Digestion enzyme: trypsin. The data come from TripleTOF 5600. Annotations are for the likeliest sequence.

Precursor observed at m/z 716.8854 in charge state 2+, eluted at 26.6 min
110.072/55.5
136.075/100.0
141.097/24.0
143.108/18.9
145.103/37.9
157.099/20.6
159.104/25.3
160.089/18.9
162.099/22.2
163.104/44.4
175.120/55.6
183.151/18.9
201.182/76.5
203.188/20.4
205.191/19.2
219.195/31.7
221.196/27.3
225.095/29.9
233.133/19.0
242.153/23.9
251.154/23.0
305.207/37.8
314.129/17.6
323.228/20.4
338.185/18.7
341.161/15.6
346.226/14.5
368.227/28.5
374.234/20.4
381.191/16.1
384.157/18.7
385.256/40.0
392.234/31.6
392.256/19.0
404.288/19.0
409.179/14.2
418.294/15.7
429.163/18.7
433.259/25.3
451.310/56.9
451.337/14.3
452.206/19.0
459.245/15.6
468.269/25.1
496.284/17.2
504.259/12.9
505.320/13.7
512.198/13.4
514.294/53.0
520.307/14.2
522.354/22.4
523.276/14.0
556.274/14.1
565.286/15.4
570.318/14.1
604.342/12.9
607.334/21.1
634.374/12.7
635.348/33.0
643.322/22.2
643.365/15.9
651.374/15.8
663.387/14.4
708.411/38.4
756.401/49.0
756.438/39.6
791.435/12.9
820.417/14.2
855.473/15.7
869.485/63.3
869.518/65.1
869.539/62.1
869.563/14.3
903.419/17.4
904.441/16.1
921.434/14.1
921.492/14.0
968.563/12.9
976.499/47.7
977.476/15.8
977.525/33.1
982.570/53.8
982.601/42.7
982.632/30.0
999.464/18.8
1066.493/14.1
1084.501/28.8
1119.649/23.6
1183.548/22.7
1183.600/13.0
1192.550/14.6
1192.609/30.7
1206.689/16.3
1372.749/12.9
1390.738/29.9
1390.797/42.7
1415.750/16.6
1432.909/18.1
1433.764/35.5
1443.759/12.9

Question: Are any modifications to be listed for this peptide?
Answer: Yes. Present: acetylation on the N-terminus.

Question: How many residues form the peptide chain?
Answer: Peptide length = 12 residues.

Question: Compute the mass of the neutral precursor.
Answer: The value is 1431.756 Da, the product of (m/z − 1.00728) and 2.

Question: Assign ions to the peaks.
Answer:
175.12  y1+ +R
385.26  y3+ +PI
514.29  y4+ +E
756.44  y6+ +LE
869.52  y7+ +L
982.60  y8+ +L
1119.65  y9+ +H
1206.69  y10+ +S
314.13  b3+ +[Acetyl]-PSS
368.23  y3-NH3+
496.28  y4-H2O+
110.07  imm H

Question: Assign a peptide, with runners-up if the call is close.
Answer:
* [Acetyl]-PSSHLLLEEPIR, probability 99%